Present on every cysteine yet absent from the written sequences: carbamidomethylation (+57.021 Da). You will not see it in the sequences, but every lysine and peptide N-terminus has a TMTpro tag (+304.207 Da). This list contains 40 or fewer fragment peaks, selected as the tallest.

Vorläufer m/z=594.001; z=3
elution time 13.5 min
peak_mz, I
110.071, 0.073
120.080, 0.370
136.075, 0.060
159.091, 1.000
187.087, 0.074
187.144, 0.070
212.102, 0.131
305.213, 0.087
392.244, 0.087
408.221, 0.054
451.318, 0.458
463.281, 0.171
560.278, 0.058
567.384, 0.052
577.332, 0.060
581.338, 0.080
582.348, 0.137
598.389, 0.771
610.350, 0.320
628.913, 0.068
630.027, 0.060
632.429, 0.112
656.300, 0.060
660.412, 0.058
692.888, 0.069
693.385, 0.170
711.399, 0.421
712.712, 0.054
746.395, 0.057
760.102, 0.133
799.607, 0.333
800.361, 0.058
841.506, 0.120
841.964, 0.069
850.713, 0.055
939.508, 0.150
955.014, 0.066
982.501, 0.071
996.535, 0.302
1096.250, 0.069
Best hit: SAFTLDGWFK
Estimated confidence: 99%
Modified residues: only the fixed ones
Monoisotopic mass: 1778.9853 Da
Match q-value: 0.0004
Stretches of unproven order: L5-D6
Fragment ions:
immonium F	120.080
immonium W	159.091
cleaved tag	305.213
b1	392.244
y1	451.318
b2	463.281
a3	582.348
y2	598.389
b3	610.350
b4-H2O	693.385
b4	711.399
b6	939.508
b7	996.535

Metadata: Sampled organism(s): Homo sapiens. Protease for the digest: trypsin. Instrument: Orbitrap Astral (fragmentation by HCD).